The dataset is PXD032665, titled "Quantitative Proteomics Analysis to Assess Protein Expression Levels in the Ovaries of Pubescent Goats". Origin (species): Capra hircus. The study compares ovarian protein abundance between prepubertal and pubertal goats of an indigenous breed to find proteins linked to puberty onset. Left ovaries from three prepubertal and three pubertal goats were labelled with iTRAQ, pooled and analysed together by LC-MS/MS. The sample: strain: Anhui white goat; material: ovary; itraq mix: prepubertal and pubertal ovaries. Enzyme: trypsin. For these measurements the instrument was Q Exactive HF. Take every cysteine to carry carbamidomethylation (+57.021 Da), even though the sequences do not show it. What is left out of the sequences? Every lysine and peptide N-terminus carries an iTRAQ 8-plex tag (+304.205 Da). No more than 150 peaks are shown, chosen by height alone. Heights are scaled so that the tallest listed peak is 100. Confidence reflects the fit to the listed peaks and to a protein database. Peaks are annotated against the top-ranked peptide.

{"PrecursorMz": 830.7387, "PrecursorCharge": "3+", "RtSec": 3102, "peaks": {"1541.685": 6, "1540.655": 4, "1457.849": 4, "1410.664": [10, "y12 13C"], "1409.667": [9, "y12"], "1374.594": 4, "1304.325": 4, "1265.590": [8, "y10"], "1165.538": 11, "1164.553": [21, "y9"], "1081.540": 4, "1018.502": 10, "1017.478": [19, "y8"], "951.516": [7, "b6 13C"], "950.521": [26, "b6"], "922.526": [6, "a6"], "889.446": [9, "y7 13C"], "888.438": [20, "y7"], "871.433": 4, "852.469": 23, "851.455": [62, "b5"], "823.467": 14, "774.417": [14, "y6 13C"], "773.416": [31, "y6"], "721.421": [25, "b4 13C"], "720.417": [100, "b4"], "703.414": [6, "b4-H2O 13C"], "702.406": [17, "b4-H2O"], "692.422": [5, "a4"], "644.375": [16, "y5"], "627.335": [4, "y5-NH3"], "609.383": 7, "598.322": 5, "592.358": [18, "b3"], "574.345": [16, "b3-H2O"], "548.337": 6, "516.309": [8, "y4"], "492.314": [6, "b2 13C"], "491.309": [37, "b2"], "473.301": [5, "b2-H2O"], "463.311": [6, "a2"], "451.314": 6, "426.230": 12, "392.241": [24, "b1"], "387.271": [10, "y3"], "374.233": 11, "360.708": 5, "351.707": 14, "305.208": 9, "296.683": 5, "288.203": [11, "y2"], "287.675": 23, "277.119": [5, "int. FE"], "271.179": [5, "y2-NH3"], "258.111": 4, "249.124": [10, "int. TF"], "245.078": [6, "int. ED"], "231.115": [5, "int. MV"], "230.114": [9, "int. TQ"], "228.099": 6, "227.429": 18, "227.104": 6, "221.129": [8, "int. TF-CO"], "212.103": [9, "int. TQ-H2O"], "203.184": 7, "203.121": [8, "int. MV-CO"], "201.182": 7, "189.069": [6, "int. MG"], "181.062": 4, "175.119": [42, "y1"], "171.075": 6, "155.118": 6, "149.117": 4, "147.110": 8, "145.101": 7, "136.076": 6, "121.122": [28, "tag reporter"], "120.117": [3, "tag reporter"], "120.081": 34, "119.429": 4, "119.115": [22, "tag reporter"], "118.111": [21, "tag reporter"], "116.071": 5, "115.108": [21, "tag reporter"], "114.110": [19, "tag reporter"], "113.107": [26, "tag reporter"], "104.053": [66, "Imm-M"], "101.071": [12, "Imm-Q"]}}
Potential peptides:
1. SVTQMVMGSTFEDEQEVIR (prob. 0.99)
Mods: only the fixed ones
Precursor mass error: -5.7 ppm
Intensity explained: 73%
Backbone bonds with an ion: 17 of 18
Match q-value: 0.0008
Taxon: Capra hircus
Observed mass: 2489.194 Da